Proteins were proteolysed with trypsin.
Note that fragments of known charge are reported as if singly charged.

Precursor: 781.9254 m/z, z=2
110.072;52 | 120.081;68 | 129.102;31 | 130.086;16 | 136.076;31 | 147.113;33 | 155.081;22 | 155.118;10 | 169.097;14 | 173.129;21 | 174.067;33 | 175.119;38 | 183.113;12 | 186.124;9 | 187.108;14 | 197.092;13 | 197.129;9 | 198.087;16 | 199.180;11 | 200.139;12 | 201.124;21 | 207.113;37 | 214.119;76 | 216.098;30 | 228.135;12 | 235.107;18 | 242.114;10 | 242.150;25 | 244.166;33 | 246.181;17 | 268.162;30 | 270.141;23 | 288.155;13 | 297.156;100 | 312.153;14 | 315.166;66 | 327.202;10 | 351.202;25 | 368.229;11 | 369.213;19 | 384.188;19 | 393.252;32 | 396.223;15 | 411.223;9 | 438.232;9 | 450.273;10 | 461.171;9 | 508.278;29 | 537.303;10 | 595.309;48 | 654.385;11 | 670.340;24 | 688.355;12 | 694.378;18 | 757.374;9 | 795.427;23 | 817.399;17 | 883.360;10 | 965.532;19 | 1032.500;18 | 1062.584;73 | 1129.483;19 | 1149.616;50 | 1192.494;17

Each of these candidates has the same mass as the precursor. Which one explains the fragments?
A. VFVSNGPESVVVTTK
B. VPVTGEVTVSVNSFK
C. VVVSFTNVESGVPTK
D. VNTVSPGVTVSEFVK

D fits best.

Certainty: very high, 99%
Peaks accounted for: 120.081 is immonium F, 129.102 is y1-H2O+, 130.086 is y1-NH3+, 147.113 is y1+, 186.124 is a2+, 197.092 is b2-NH3+, 214.119 is b2+, 242.114 is int(SPG), 246.181 is y2+, 288.155 is int(TVS), 297.156 is b3-H2O+, 315.166 is b3+, 393.252 is y3+, 396.223 is b4-H2O+, 965.532 is y9+, 1062.584 is y10+, 1149.616 is y11+